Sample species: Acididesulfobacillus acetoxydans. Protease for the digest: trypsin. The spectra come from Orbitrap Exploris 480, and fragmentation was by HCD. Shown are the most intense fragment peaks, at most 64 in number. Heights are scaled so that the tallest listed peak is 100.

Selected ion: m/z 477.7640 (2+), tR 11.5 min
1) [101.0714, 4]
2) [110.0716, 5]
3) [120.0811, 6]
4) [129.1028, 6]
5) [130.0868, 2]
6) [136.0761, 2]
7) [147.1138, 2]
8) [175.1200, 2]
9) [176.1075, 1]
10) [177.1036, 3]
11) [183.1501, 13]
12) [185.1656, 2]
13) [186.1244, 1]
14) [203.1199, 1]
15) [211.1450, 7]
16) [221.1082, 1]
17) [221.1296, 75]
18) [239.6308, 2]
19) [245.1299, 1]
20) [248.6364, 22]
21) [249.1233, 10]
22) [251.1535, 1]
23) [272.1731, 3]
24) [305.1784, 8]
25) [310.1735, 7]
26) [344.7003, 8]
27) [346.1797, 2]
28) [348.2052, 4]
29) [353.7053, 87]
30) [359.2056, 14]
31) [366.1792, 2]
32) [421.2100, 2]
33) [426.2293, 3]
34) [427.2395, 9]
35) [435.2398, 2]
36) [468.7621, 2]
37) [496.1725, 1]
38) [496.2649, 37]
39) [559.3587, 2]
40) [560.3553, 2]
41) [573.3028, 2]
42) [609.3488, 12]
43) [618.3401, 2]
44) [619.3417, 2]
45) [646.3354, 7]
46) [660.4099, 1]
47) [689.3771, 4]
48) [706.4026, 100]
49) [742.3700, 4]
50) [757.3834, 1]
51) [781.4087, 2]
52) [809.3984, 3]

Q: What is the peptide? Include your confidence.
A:
1. TFPLHSPR [0.99]

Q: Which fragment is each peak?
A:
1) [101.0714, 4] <none>
2) [110.0716, 5] <immonium H>
3) [120.0811, 6] <immonium F>
4) [129.1028, 6] <none>
5) [130.0868, 2] <none>
6) [136.0761, 2] <none>
7) [147.1138, 2] <none>
8) [175.1200, 2] <y1>
9) [176.1075, 1] <none>
10) [177.1036, 3] <none>
11) [183.1501, 13] <int. PL-CO>
12) [185.1656, 2] <none>
13) [186.1244, 1] <none>
14) [203.1199, 1] <none>
15) [211.1450, 7] <int. PL>
16) [221.1082, 1] <none>
17) [221.1296, 75] <a2>
18) [239.6308, 2] <y4-H2O(2+)>
19) [245.1299, 1] <int. FP>
20) [248.6364, 22] <y4(2+)>
21) [249.1233, 10] <b2>
22) [251.1535, 1] <int. LH>
23) [272.1731, 3] <y2>
24) [305.1784, 8] <y5(2+)>
25) [310.1735, 7] <none>
26) [344.7003, 8] <y6-H2O(2+)>
27) [346.1797, 2] <b3>
28) [348.2052, 4] <int. PLH>
29) [353.7053, 87] <y6(2+)>
30) [359.2056, 14] <y3>
31) [366.1792, 2] <none>
32) [421.2100, 2] <none>
33) [426.2293, 3] <none>
34) [427.2395, 9] <y7(2+)>
35) [435.2398, 2] <int. PLHS>
36) [468.7621, 2] <parent-H2O(2+)>
37) [496.1725, 1] <none>
38) [496.2649, 37] <y4>
39) [559.3587, 2] <none>
40) [560.3553, 2] <none>
41) [573.3028, 2] <none>
42) [609.3488, 12] <y5>
43) [618.3401, 2] <none>
44) [619.3417, 2] <none>
45) [646.3354, 7] <none>
46) [660.4099, 1] <none>
47) [689.3771, 4] <y6-NH3>
48) [706.4026, 100] <y6>
49) [742.3700, 4] <none>
50) [757.3834, 1] <none>
51) [781.4087, 2] <none>
52) [809.3984, 3] <none>

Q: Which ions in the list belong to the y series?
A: y1, y2, y3, y4, y5, y6 and y7.

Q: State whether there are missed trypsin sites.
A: No missed cleavages.